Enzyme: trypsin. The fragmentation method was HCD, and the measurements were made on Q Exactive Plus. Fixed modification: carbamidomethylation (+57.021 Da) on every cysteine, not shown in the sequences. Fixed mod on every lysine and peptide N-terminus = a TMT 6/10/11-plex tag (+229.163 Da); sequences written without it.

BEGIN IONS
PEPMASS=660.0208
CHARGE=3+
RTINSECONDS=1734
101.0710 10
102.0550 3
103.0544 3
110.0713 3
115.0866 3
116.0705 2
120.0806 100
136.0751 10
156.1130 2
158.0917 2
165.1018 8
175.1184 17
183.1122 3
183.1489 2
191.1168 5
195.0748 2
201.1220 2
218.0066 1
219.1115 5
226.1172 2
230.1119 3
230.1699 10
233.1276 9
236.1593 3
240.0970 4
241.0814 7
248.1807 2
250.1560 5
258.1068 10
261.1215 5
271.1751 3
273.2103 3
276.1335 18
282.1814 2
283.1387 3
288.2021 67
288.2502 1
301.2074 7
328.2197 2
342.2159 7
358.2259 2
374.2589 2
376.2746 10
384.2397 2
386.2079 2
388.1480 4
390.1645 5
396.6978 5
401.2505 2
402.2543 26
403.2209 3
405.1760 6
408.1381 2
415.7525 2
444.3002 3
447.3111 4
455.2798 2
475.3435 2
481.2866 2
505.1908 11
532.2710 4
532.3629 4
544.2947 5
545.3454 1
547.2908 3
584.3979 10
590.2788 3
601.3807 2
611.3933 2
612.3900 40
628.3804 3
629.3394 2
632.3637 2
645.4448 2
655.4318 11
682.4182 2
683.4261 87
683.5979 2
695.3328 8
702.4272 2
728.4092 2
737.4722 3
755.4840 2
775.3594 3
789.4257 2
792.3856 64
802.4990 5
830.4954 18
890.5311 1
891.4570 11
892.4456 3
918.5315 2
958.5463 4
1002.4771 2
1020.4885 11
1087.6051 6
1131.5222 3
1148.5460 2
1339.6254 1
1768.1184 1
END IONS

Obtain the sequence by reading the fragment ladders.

The 3+ precursor ion, m/z 660.0208, has neutral mass 1977.041 Da.

y series, read from the C-terminus, starting from water plus a proton (19.018):
y1 175.1184: +156.1006 = R
y2 288.2021: +113.0837 = L/I
y4 532.2710: +244.0689 = a gap (could be D + E, or M(+15.99) + P, in either order)
y5 695.3328: +163.0618 = Y
y6 792.3856: +97.0528 = P
y7 891.4570: +99.0714 = V
y8 1020.4885: +129.0315 = E
y9 1148.5460: +128.0575 = Q
Subtract the last y ion from the whole peptide (MH+): 829.50 = an unread stretch

b series read N-terminus first; origin at a proton (1.007):
b1 301.2074: +300.2001 = A with the terminal +229.16
b2 402.2543: +101.0469 = T
b4 612.3900: +210.1357 = a gap (could be L/I + P, in either order)
b5 683.4261: +71.0361 = A
b6 830.4954: +147.0693 = F
b7 958.5463: +128.0509 = Q
b8 1087.6051: +129.0588 = E

What the steps support is AT[210.1357]AFQEVPY[244.0689]LR; they leave the rest open. L is written for L/I.

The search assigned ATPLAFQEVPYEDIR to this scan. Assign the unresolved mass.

210.1357 = PL (calculated 210.137)
244.0689 = ED (calculated 244.070)
The peptide's calculated mass is 1977.041 Da.

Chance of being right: 0.99
Peak assignments: {"101.0710": "imm(Q)", "102.0550": "imm(E)", "120.0806": "imm(F)", "136.0751": "imm(Y)", "158.0917": "y(1)-NH3", "175.1184": "y(1)", "191.1168": "internal AF-CO", "219.1115": "internal AF", "230.1119": "internal QE-CO", "230.1699": "whole tag", "233.1276": "internal PY-CO", "240.0970": "internal QE-H2O", "258.1068": "internal QE", "261.1215": "internal PY", "271.1751": "y(2)-NH3", "273.2103": "a(1)", "276.1335": "internal FQ", "282.1814": "internal PLA", "288.2021": "y(2)", "301.2074": "b(1)", "374.2589": "a(2)", "384.2397": "b(2)-H2O", "390.1645": "internal PYE", "396.6978": "y(6)^2", "402.2543": "b(2)", "405.1760": "internal FQE", "408.1381": "internal YED", "505.1908": "internal PYED", "532.2710": "y(4)", "584.3979": "a(4)", "612.3900": "b(4)", "655.4318": "a(5)", "683.4261": "b(5)", "695.3328": "y(5)", "775.3594": "y(6)-NH3", "792.3856": "y(6)", "802.4990": "a(6)", "830.4954": "b(6)", "891.4570": "y(7)", "958.5463": "b(7)", "1002.4771": "y(8)-H2O", "1020.4885": "y(8)", "1087.6051": "b(8)", "1131.5222": "y(9)-NH3", "1148.5460": "y(9)"}